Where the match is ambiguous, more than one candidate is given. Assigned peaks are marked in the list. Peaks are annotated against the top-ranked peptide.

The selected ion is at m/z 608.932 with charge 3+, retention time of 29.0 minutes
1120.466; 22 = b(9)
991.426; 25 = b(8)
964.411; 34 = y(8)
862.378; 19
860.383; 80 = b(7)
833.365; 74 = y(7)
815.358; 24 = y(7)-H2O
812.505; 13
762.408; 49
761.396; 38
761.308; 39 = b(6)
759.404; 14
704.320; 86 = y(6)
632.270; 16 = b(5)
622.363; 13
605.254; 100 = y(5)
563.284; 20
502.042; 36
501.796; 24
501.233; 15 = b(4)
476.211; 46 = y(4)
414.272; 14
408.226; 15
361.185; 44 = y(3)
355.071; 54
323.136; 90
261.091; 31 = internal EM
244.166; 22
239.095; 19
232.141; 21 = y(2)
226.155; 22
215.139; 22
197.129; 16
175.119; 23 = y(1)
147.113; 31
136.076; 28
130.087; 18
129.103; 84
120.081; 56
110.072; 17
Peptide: KNEEMEVMEVEDEGR as its M+1 isotope
How sure: 90%
Lower-ranked matches: -
Modified residues: none | Chemical formula: C72H118N20O31S2 | Bond coverage: 11 of 14 | Protein: Microfibrillar-associated protein 1 (MFAP1, P55081) | Position in protein: 160-174 | Species: Homo sapiens | Neutral mass: 1823.774 Da (M+1 peak) | Order taken from the database: K1-E4

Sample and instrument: The biological material was derived from Homo sapiens. Digestion was done with trypsin. Fragmentation | HCD.